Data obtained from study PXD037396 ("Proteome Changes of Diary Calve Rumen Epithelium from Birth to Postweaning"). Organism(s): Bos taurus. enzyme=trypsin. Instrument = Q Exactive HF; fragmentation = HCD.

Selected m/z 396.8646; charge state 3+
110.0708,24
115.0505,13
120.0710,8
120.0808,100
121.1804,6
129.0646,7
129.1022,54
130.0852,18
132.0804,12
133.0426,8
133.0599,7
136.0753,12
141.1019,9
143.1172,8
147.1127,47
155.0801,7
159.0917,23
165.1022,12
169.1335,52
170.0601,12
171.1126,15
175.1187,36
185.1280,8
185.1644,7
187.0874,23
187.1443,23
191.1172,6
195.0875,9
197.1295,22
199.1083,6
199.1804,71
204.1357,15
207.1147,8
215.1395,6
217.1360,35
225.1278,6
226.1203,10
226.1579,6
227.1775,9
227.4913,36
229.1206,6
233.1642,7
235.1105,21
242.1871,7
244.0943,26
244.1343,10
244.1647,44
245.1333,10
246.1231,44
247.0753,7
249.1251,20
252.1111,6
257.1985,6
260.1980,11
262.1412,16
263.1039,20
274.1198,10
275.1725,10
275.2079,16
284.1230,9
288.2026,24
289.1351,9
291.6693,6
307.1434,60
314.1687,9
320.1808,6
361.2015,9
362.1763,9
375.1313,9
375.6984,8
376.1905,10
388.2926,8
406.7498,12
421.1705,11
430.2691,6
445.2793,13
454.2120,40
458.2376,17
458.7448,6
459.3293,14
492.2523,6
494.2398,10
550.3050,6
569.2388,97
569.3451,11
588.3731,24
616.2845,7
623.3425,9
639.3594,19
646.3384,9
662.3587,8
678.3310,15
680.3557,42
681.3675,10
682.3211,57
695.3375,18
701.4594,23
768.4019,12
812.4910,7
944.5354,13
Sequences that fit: {"SWFEGHGLAGK": "almost certain"}
Formula: C55H77N15O15
Calculated monoisotopic mass: 1187.5724 Da
Share of listed intensity explained: 25%
Bonds covered: 8 of 10
From protein: Protein unc-45 homolog A (UNC45A, A0AAA9T3T4)
Protein positions: 547-557
Neutral mass: 1187.572 Da
Residues whose order the peaks leave open: S1-W2, G7-L8
Peak labels:
F immonium 120.0808
y(1)-H2O 129.1022
y(1) 147.1127
a(2) 246.1231
H immonium 110.0708
W immonium 159.0917
y(7) 639.3594
y(1)-NH3 130.0852
y(9)++ 458.2376
y(2) 204.1357
y(5) 445.2793
y(8) 768.4019
b(2) 274.1198
y(8)-NH3++ 376.1905
y(3) 275.1725
y(8)-H2O++ 375.6984
y(7)++ 320.1808
int GHG 252.1111
y(6)++ 291.6693
Likely co-fragmented peptide: LMDQLEALKK (3+, m/z 396.89): b(2) 245.1333, y(2) 275.2079, y(3) 388.2926, y(4) 459.3293, y(5) 588.3731, y(6) 701.4594